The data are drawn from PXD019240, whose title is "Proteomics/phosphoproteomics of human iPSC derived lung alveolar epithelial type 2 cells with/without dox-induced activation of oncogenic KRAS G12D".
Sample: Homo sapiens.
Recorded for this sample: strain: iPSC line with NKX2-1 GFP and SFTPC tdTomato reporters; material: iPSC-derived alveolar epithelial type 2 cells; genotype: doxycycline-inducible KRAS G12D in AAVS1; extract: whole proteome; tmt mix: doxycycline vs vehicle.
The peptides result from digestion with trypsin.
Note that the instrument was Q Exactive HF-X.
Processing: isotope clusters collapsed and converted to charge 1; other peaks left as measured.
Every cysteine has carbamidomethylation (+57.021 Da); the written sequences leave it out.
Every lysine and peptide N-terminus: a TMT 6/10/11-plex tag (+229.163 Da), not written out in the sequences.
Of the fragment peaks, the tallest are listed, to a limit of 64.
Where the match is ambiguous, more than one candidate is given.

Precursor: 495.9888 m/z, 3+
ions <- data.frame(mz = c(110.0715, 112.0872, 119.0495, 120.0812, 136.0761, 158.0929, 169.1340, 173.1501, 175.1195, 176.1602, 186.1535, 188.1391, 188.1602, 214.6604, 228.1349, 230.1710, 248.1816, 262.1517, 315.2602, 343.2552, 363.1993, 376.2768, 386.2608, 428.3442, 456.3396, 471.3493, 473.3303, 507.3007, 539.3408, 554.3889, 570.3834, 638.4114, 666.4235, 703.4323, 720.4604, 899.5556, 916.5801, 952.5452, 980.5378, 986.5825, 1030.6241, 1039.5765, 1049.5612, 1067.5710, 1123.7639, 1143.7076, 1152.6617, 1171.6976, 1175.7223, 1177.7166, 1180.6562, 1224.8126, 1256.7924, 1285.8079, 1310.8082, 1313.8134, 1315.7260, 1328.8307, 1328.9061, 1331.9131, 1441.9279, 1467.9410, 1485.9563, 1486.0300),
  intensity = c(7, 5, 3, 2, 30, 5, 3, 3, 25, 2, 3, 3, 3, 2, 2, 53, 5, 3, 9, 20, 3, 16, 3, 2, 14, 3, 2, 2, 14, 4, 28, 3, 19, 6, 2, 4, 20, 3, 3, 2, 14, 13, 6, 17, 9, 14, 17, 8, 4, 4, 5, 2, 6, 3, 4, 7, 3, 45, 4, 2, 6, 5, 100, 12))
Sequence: LINPVKTSR
Chance of being right: 99%
Runners-up: -
Intensity explained: 53%
Bond coverage: 7 of 8
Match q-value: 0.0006
Protein: Protein FAM107B (FAM107B, Q9H098)
Location: 20-28
Taxon: Homo sapiens
Neutral mass: 1484.945 Da
Assignments:
mz,ion
112.0872,imm. R-NH3
158.0929,y1-NH3
175.1195,y1
230.1710,intact tag
262.1517,y2
315.2602,a1
343.2552,b1
363.1993,y3
428.3442,a2
456.3396,b2
507.3007,y7-NH3++
554.3889,internal PVK
570.3834,b3
703.4323,y4-NH3
720.4604,y4
899.5556,y6-NH3
916.5801,y6
1030.6241,y7
1123.7639,b6
1143.7076,y8
1224.8126,b7
1485.9563,prec